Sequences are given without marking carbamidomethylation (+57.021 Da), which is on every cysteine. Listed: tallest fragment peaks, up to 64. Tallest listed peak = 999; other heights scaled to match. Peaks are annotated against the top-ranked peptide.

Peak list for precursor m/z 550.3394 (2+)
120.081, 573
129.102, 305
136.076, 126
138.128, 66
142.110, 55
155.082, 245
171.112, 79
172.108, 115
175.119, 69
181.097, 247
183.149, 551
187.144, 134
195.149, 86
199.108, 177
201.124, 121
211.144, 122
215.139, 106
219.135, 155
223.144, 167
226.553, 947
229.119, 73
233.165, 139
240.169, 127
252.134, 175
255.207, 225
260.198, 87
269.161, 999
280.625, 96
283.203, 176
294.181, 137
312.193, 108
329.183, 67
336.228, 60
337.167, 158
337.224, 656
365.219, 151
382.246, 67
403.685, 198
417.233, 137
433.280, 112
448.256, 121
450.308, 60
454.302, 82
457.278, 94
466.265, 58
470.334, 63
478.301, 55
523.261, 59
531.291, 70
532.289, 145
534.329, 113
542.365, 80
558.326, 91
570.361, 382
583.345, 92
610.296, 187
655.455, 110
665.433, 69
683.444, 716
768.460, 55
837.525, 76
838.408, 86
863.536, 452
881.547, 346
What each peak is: 219.14 = y2, 417.23 = y4, 457.28 = b5, 570.36 = b6, 683.44 = b7, 881.55 = b9, 201.12 = y2-H2O, 665.43 = b7-H2O, 863.54 = b9-H2O, 542.37 = a6, 655.46 = a7, 294.18 = int(LPT-H2O), 312.19 = int(LPT), 329.18 = int(GGTL)
Interpretation: KGGTLILPTLS
Confidence: 40%
Other candidates: KGGTLIIPTLS - 40%; something unlisted - 20%

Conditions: The material is from Fervidobacterium changbaicum. Experimental condition: strain: CBS-1; genome: CP026721. Cleavage enzyme: trypsin. The mass spectrometer was Orbitrap Exploris 480.